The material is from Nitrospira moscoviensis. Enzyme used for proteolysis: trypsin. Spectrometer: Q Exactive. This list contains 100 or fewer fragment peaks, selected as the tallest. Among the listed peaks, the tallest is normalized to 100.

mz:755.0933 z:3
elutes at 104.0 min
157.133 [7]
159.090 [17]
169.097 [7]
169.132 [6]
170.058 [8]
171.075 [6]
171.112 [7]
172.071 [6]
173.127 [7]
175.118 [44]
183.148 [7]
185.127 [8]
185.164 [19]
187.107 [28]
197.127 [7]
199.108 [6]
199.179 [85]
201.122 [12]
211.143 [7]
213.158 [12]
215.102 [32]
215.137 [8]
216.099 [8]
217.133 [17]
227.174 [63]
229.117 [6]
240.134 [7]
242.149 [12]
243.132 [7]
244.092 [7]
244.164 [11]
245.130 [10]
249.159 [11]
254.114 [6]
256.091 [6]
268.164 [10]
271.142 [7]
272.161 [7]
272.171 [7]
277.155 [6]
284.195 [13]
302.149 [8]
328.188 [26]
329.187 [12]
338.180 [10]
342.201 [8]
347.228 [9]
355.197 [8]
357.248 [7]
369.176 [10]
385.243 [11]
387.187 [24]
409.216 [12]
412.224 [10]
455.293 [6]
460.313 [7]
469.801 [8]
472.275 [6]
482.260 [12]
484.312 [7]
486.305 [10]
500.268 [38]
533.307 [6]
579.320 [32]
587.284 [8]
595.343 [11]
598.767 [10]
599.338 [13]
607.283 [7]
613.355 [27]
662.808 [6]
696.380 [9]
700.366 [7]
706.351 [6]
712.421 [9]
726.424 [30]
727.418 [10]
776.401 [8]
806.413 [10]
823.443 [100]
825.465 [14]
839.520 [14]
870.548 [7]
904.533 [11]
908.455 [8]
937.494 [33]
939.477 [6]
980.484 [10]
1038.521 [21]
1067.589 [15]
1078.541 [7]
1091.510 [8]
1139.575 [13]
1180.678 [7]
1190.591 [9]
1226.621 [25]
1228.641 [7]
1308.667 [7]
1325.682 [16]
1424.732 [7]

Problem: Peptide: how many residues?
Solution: A total of 21 residues.

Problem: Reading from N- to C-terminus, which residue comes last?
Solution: Residue: arginine (R).

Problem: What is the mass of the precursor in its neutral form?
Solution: In daltons, 2262.258, from (m/z − 1.00728) × 3.

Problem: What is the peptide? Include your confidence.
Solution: LLIDTGLIVVSTTNPFGLAYR, probability 99%

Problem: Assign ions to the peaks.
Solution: 175.118: y1, 199.179: a2, 227.174: b2, 242.149: internal GLA, 272.161: internal TGL, 284.195: internal GLI, 302.149: internal PFG, 338.180: y2, 342.201: internal LID, 385.243: internal TGLI, 387.187: internal IDTG, 409.216: y3, 412.224: y7(2+), 455.293: b4, 579.320: y5, 595.343: b6-18, 613.355: b6, 806.413: y7-17, 823.443: y7, 839.520: b8, 937.494: y8, 1038.521: y9, 1139.575: y10, 1226.621: y11, 1308.667: y12-17, 1325.682: y12, 1424.732: y13

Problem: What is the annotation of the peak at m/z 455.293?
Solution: m/z: 455.293 | Ion: b4 | Description: the first 4 residues (LLID), charge 1+

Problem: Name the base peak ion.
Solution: Identity of m/z 823.443: y7 - the last 7 residues (PFGLAYR), charge 1+.

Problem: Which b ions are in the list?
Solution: b2, b4, b6 and b8.

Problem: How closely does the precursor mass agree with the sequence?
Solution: m/z (calc) = 755.0947; error = -1.9 ppm.